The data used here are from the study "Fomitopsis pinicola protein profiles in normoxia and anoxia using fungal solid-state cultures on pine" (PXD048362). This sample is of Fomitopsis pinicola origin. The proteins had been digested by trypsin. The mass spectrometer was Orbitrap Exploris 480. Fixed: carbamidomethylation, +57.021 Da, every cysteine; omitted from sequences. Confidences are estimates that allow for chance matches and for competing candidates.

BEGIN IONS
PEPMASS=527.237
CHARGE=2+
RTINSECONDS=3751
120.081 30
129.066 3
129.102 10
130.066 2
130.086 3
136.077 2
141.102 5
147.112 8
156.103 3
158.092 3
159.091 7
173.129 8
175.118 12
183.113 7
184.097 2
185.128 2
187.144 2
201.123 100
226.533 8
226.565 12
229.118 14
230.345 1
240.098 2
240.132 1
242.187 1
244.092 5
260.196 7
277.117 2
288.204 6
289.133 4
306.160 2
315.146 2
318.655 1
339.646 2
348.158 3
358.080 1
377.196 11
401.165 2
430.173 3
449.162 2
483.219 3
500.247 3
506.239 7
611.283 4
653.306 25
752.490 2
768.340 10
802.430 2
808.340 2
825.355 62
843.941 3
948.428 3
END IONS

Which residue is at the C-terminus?
Residue: arginine (R).

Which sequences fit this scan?
DLGDFEAMR 0.99

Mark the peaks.
mz,ion
175.118,y1+ +R
306.160,y2+ +M
377.196,y3+ +A
506.239,y4+ +E
653.306,y5+ +F
768.340,y6+ +D
825.355,y7+ +G
229.118,b2+ +DL
401.165,b4+ +GD
158.092,y1-NH3+
289.133,y2-NH3+
201.123,a2+
277.117,FE internal
120.081,F immonium

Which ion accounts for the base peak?
mz=201.123; ion=a2+; description=the first 2 residues (DL), charge 1+, minus CO

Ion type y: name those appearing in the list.
y1, y2, y3, y4, y5, y6 and y7.

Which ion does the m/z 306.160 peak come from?
That's y2+ at m/z 306.160, in other words the last 2 residues (MR), charge 1+.